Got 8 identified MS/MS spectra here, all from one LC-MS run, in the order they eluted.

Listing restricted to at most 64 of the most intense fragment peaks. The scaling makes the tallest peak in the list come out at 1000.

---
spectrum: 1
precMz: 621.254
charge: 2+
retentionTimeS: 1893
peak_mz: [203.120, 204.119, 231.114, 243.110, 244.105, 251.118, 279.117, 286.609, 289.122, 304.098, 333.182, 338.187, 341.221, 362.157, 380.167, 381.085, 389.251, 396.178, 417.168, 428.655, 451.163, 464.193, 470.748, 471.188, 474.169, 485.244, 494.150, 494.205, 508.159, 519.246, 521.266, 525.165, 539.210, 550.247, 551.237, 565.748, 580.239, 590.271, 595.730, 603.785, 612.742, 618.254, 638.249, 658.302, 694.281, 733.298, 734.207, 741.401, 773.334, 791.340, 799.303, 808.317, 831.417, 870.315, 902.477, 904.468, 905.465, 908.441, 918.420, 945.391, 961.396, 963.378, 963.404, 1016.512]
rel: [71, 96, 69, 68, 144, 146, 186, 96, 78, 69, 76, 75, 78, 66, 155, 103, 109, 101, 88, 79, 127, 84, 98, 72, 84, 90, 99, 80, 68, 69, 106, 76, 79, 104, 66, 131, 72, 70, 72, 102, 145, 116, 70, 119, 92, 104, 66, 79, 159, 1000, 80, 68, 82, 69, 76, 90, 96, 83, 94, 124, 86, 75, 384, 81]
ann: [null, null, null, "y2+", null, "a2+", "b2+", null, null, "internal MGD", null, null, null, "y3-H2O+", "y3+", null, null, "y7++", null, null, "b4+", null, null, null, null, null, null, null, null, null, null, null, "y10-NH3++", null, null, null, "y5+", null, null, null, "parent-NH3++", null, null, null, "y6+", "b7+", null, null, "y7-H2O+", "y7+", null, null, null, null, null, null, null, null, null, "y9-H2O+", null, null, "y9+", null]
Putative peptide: FMGDPNAEHSH [firm]
Modifications: none
Monoisotopic mass: 1240.4931 Da
Intensity explained: 43%
Species: Schizosaccharomyces pombe

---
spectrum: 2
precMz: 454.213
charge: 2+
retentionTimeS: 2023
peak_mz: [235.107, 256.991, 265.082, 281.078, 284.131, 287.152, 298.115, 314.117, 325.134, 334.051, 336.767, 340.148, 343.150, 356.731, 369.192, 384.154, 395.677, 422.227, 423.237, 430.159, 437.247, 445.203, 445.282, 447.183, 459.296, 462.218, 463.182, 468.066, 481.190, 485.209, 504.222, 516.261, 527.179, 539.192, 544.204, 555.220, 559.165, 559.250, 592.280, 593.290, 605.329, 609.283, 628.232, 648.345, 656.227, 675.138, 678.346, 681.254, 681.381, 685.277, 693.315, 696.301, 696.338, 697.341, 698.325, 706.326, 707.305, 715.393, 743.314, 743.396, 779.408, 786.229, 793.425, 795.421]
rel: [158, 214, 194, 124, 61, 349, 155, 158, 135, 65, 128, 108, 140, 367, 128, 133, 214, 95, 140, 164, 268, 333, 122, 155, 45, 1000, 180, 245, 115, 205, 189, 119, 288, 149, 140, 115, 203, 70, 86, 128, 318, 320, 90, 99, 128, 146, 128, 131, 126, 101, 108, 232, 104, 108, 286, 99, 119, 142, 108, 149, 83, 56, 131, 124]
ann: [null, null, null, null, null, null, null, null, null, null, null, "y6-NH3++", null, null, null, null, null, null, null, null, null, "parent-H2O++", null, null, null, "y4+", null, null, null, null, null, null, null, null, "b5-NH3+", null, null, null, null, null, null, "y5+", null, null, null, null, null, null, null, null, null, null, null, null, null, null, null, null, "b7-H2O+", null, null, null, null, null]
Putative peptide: NPSFDEAK [good]
Modifications: none
Monoisotopic mass: 906.4083 Da
Intensity explained: 19%
Species: Schizosaccharomyces pombe

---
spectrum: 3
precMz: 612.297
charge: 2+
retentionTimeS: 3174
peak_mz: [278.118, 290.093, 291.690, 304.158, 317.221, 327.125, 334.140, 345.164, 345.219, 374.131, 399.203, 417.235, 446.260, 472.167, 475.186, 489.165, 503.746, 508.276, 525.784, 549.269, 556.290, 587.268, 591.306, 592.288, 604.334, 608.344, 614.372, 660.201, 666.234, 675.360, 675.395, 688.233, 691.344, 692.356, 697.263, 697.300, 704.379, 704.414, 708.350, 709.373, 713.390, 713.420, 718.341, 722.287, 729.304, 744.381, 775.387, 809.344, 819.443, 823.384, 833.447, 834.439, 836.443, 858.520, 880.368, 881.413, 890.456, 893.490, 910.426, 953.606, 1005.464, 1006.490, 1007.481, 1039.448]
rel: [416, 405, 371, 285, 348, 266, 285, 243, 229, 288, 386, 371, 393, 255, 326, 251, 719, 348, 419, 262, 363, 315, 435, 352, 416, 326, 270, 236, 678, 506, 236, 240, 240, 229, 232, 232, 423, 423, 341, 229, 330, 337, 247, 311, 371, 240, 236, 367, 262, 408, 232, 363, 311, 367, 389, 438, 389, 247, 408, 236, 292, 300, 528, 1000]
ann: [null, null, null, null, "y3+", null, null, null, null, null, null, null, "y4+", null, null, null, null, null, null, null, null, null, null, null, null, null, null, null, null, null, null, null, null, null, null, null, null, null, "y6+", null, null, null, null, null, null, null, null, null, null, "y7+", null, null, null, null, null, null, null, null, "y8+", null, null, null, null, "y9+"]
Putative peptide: LAESDDFEAVK [good]
Modifications: none
Monoisotopic mass: 1222.5717 Da
Intensity explained: 13%
Species: Schizosaccharomyces pombe

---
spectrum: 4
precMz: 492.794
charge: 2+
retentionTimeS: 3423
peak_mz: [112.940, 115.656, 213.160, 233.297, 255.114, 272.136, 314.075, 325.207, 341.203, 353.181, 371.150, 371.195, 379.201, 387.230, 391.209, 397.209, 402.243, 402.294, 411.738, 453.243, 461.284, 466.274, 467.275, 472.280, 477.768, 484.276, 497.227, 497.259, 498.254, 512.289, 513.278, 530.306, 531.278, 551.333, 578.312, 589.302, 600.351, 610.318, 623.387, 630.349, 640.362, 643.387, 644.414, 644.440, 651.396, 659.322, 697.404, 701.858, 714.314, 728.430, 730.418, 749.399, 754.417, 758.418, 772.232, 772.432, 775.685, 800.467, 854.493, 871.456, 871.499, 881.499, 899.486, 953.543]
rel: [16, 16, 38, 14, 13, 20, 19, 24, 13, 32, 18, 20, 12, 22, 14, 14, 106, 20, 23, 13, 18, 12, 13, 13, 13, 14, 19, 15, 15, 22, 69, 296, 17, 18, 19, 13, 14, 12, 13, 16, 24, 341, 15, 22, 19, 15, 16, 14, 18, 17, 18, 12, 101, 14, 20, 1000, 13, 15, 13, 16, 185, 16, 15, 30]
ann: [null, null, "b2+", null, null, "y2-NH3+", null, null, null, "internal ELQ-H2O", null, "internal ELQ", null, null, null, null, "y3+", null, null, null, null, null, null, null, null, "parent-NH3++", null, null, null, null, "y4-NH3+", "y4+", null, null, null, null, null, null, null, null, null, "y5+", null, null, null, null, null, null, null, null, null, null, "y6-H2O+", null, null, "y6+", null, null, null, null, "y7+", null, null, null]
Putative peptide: LVELQINR [firm]
Modifications: none
Monoisotopic mass: 983.5764 Da
Intensity explained: 72%
Species: Schizosaccharomyces pombe

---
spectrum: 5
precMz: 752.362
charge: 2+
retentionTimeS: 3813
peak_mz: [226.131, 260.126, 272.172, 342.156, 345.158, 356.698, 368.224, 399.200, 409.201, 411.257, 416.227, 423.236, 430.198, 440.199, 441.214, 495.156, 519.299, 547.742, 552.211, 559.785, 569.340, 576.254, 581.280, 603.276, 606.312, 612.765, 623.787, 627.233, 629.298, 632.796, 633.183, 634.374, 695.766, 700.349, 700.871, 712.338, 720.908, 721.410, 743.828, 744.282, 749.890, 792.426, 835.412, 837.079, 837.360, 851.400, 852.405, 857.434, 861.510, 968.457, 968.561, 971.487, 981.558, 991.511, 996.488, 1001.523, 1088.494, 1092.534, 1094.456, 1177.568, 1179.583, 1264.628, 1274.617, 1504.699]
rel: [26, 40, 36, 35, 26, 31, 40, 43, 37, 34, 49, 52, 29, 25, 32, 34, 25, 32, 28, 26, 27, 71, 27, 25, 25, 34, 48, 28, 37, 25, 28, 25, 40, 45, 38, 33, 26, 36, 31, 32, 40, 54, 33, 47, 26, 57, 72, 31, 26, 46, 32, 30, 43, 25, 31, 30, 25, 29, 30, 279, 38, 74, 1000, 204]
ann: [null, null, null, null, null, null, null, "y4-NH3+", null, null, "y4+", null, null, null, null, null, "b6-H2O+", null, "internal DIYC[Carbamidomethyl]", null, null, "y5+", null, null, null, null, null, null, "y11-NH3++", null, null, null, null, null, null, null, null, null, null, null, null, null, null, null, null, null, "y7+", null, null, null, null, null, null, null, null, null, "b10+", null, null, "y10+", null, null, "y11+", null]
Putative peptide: ASAPPIDIYC[Carbamidomethyl]PGSR [good]
Modifications: carbamidomethylation on C10
Monoisotopic mass: 1502.7188 Da
Intensity explained: 44%
Species: Schizosaccharomyces pombe

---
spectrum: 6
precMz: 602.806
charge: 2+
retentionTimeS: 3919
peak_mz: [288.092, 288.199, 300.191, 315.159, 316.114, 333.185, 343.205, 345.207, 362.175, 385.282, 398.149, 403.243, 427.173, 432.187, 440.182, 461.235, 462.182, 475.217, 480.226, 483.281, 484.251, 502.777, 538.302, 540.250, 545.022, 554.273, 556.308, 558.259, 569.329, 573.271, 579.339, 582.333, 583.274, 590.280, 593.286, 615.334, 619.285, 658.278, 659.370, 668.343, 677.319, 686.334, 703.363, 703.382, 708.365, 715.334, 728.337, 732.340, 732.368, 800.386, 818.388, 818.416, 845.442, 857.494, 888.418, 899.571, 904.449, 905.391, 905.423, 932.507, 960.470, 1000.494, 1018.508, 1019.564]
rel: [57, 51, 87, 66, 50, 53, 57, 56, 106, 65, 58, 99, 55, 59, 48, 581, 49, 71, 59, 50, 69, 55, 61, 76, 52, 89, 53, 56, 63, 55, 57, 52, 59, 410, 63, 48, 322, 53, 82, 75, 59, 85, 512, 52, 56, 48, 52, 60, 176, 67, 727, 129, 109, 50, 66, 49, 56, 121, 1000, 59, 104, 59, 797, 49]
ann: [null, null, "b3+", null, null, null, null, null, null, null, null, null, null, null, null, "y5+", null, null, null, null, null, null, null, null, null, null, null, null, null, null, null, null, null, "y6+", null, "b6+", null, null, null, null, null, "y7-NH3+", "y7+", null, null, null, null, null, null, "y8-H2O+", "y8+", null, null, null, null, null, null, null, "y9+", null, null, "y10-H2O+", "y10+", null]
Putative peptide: SVLSDLEGAEGK [firm]
Modifications: none
Monoisotopic mass: 1203.5983 Da
Intensity explained: 54%
Species: Schizosaccharomyces pombe

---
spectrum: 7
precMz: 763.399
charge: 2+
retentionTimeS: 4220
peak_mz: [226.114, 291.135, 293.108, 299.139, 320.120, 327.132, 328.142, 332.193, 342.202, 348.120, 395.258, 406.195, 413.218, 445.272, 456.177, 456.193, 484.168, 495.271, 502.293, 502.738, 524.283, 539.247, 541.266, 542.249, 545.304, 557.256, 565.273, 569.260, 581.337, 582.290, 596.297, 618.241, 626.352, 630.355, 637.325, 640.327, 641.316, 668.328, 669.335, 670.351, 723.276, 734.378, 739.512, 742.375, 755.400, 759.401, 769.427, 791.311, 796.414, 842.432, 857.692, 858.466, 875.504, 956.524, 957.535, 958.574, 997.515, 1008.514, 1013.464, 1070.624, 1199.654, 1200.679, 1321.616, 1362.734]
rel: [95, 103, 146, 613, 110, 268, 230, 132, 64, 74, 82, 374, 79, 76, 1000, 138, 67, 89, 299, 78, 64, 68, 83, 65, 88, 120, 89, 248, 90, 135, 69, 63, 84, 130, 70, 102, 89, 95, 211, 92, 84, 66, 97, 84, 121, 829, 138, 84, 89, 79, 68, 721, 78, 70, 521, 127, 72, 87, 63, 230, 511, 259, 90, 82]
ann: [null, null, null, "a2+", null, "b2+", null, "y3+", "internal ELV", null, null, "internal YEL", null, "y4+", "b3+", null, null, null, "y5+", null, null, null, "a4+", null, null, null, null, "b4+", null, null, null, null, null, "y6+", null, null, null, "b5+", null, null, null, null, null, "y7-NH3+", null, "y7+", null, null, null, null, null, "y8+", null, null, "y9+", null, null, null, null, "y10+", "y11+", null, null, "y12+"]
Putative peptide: YYELVVEQGLNKA [firm]
Modifications: none
Monoisotopic mass: 1524.7824 Da
Intensity explained: 59%
Species: Schizosaccharomyces pombe

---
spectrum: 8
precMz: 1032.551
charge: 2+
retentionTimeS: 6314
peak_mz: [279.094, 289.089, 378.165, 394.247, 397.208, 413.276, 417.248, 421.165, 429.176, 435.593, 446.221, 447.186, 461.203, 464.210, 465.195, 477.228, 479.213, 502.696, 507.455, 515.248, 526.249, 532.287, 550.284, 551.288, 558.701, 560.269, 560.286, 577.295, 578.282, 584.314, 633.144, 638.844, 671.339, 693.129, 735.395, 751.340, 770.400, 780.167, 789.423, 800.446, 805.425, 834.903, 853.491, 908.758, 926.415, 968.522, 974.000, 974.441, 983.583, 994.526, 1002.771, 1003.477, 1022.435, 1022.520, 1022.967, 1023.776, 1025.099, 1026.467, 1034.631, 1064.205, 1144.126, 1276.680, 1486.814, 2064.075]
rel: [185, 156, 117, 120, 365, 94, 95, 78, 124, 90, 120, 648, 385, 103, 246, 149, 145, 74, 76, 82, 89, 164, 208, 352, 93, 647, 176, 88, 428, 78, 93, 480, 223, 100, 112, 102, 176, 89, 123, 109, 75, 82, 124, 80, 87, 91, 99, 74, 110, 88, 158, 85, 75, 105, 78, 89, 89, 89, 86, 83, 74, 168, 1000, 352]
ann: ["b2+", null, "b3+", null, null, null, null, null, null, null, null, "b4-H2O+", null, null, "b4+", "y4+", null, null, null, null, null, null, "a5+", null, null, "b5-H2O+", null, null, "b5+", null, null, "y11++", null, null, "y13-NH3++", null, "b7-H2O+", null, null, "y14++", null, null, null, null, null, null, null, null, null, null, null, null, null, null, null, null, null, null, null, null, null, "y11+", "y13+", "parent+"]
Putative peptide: YDVSLPLPVLYDLVNDTK [good]
Modifications: none
Monoisotopic mass: 2063.0827 Da
Intensity explained: 46%
Species: Schizosaccharomyces pombe

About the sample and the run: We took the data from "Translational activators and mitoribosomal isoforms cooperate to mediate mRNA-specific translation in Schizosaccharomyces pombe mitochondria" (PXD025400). Sample species: Schizosaccharomyces pombe 927. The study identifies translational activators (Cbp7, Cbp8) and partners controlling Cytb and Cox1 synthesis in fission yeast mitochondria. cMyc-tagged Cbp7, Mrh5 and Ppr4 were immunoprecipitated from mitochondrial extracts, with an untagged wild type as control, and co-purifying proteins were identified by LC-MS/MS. Recorded for this sample: material: mitochondria; extract: anti-cMyc immunoprecipitate. Cleavage enzyme: trypsin. MS used: timsTOF Pro.